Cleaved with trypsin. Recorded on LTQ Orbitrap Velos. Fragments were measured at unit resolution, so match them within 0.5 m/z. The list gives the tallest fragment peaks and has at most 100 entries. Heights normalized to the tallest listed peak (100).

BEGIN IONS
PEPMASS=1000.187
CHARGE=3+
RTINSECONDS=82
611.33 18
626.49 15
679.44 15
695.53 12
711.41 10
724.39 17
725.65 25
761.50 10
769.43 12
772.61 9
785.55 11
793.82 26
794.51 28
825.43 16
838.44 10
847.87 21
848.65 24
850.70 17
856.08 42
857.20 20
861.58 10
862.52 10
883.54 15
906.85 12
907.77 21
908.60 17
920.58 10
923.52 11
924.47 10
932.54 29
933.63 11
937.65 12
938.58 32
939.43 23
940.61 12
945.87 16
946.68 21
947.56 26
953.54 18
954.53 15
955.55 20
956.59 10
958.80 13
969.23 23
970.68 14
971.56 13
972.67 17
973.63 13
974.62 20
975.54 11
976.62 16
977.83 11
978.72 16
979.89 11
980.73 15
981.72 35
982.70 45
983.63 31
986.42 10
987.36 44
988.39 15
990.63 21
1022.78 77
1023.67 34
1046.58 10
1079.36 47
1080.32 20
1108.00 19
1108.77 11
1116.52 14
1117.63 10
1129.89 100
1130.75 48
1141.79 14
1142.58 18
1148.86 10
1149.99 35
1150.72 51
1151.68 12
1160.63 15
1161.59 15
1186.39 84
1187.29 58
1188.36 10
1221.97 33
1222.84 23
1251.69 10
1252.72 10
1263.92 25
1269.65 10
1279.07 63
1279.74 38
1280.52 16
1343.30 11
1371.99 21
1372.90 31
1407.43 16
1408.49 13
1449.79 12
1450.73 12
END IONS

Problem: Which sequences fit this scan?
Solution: ANAGENALTLAC[Carbamidomethyl]LLHPTPALSGFPHQVAK - very strong, 99%

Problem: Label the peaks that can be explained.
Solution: y6 (679.44) | y14²⁺ (725.65) | y16²⁺ (850.70) | y8 (883.54) | y27³⁺ or b10-NH3 (938.58) | b10 (955.55) | b10 13C (956.59) | b19²⁺ (958.80) | y18²⁺ (987.36) | y19²⁺ (1022.78) | y20²⁺ (1079.36) | y21²⁺ (1129.89) | b23²⁺ (1160.63) | y22²⁺ (1186.39) | y23²⁺ (1221.97) | y12 (1251.69) | y24²⁺ (1279.07) | y25²⁺ (1343.30) | y26²⁺ (1371.99) | y27²⁺ (1407.43) | y14 (1449.79) | y14 13C (1450.73)

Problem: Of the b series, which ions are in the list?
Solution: b10, b19 and b23.

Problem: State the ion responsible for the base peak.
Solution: m/z 1129.89 is identified as y21²⁺, representing the last 21 residues (TLACLLHPTPALSGFPHQVAK), charge 2+.